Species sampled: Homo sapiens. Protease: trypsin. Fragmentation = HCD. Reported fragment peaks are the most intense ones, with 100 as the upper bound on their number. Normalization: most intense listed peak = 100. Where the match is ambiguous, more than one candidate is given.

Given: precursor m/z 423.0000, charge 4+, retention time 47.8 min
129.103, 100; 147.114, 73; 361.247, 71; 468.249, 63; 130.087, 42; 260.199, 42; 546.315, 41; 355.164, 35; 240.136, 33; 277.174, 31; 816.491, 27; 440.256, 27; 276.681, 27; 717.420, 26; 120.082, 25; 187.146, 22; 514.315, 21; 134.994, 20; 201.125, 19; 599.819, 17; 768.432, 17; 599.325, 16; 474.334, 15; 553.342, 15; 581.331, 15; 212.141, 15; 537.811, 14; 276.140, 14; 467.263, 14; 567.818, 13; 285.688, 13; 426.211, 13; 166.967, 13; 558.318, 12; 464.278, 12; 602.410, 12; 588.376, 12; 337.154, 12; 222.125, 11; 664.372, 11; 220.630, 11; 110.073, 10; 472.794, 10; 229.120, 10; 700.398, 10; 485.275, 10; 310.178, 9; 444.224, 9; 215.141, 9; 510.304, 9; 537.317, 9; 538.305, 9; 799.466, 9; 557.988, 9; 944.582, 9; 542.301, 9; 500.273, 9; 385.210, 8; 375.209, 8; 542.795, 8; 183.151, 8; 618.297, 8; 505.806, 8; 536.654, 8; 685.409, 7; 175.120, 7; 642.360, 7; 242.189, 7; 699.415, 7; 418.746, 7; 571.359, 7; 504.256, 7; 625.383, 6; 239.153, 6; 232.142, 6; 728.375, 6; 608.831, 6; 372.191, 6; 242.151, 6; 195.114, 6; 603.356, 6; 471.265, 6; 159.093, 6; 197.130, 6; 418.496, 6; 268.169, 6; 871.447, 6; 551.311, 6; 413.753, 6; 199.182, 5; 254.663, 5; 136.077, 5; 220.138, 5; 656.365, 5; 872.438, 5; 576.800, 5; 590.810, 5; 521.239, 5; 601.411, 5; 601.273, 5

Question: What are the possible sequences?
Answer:
1) QKDLIM[Oxidation]KVENLTLK, 99%

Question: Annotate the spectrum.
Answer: [(120.082, "b2-H2O++"), (129.103, "y1-H2O"), (130.087, "y1-NH3"), (147.114, "y1"), (187.146, "int. LT-CO"), (197.130, "int. LT-H2O"), (201.125, "int. DL-CO"), (215.141, "int. LT"), (229.120, "int. DL"), (239.153, "b2-H2O"), (240.136, "b2-NH3"), (242.189, "y2-H2O"), (260.199, "y2"), (276.140, "int. M[Oxidation]K"), (285.688, "y5-H2O++"), (355.164, "b3-NH3"), (361.247, "y3"), (372.191, "b3"), (375.209, "int. M[Oxidation]KV"), (418.496, "precursor-H2O++++"), (418.746, "precursor-NH3++++"), (464.278, "y8-NH3++"), (467.263, "b4-H2O"), (468.249, "b4-NH3"), (472.794, "y8++"), (474.334, "y4"), (485.275, "b4"), (504.256, "int. M[Oxidation]KVE"), (514.315, "y9-CH4SO++"), (542.301, "b9-H2O++"), (542.795, "b9-NH3++"), (546.315, "y9++"), (551.311, "b9++"), (581.331, "b5-NH3"), (588.376, "y5"), (599.325, "b10-H2O++"), (599.819, "b10-NH3++"), (699.415, "y6-H2O"), (700.398, "y6-NH3"), (717.420, "y6"), (728.375, "b6-NH3"), (799.466, "y7-NH3"), (816.491, "y7"), (944.582, "y8")]